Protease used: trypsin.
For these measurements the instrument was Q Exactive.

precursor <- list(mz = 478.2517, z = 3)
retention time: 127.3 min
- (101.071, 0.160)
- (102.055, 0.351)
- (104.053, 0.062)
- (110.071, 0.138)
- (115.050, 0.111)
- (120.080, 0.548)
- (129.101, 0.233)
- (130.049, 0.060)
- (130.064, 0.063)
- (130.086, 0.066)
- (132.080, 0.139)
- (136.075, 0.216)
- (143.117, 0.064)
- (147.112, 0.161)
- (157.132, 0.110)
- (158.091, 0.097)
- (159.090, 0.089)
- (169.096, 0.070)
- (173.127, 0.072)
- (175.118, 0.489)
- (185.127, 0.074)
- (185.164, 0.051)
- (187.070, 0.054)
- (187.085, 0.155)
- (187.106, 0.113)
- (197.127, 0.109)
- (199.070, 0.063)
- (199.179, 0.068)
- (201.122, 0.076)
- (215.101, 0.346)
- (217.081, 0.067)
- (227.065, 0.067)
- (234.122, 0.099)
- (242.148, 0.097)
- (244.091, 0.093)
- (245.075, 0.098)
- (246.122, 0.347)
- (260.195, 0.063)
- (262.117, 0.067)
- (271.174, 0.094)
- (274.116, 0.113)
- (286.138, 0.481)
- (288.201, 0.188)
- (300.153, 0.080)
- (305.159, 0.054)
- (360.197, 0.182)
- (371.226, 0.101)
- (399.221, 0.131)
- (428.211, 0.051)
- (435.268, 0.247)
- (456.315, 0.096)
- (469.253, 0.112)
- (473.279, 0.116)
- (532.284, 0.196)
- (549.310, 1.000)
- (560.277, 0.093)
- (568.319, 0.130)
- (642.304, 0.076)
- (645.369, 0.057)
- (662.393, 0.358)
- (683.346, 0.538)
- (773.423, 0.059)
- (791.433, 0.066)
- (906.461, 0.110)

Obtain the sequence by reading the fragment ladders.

The neutral mass is 1431.733 Da for the 3+ precursor at m/z 478.2517.

The y ions, taken from the C-terminus, build up from water plus a proton (19.018):
y1 175.118: +156.100 = R
y2 288.201: +113.083 = L/I
y3 435.268: +147.067 = F
y4 549.310: +114.042 = N
y5 662.393: +113.083 = L/I
y6 791.433: +129.040 = E
y7 906.461: +115.028 = D
Step from the last y ion to MH+: 526.28 = unidentified residues

b ladder, starting at 1.007 for a proton, read from the N-terminus:
b2 215.101: +214.094 = a gap that could be D + V
b3 286.138: +71.037 = A
b4 399.221: +113.083 = L/I
b6 642.304: +243.083 = a gap that could be D + Q, or E + N, or G + W

Joining the ladders at b 399.221 and y 906.461: 128.07 = Q

The steps fix [gap 214.094]ALQDELNFLR, where a mass stands for residues that they leave open. L stands for leucine or isoleucine, which have the same mass.

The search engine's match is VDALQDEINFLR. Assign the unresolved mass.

VD weighs 214.095, for the gap of 214.094.
Peptide mass: 1431.736 Da (calculated).

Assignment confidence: 99%
Matched peaks: Imm-Q = 101.071, Imm-E = 102.055, Imm-F = 120.080, internal AL-CO = 157.132, y1-NH3+ = 158.091, y1+ = 175.118, internal AL = 185.127, internal DA = 187.070, a2+ = 187.106, b2+ = 215.101, internal DE-CO = 217.081, internal DE-H2O = 227.065, internal NF-CO = 234.122, internal LQ = 242.148, internal QD = 244.091, internal DE = 245.075, internal NF = 262.117, y2-NH3+ = 271.174, b3+ = 286.138, y2+ = 288.201, internal DAL = 300.153, a4+ = 371.226, b4+ = 399.221, internal DALQ = 428.211, y3+ = 435.268, y4-NH3+ = 532.284, y4+ = 549.310, b6+ = 642.304, y5-NH3+ = 645.369, y5+ = 662.393, y6-H2O+ = 773.423, y6+ = 791.433, y7+ = 906.461